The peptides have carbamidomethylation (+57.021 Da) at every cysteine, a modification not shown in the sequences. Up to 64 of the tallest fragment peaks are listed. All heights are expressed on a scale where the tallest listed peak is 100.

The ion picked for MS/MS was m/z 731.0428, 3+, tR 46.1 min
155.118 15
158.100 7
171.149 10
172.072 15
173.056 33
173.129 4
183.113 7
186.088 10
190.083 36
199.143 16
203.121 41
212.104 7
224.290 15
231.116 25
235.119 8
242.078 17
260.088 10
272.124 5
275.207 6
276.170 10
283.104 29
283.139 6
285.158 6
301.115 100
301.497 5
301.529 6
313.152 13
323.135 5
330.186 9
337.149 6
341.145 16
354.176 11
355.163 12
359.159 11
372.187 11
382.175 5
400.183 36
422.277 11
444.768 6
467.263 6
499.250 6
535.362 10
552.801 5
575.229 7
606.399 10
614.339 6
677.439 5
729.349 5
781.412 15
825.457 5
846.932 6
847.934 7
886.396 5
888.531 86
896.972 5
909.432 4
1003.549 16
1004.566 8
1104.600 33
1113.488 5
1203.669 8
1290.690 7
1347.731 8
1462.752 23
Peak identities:
ion	m/z
y2	275.207
y3	422.277
y4	535.362
y5	606.399
y6	677.439
y8	888.531
y8(2+)	444.768
y9	1003.549
y10	1104.600
y10(2+)	552.801
y11	1203.669
y12	1290.690
y13	1347.731
y14	1462.752
y15(2+)	781.412
y16(2+)	846.932
b2	173.056
b3	301.115
b4	400.183
b5	499.250
b7	729.349
b3-H2O	283.104
b4-H2O	382.175
a4	372.187
int. VV-CO	171.149
int. GQ	186.088
int. VV	199.143
int. VM-CO	203.121
int. PN	212.104
int. VM	231.116
int. N[+0.9840]GS-H2O	242.078
int. N[+0.9840]GS	260.088
int. VN[+0.9840]G	272.124
int. FK	276.170
int. PNA	283.139
int. VVM	330.186
int. PNAA	354.176
int. PNAAL	467.263
Proposed peptide: DGQVVMVN[+0.9840]GSVTDPNAALFKK [high]
Chemical formula: C95H155N25O32S | Calculated mass: 2190.0991 Da | Order taken from the database: D1-G2, P14-N15

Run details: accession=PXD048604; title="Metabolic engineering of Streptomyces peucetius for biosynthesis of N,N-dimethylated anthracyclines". The biological material was derived from Streptomyces peucetius subsp. caesius. Protein cleavage by trypsin. Instrument and fragmentation method: Q Exactive HF, HCD.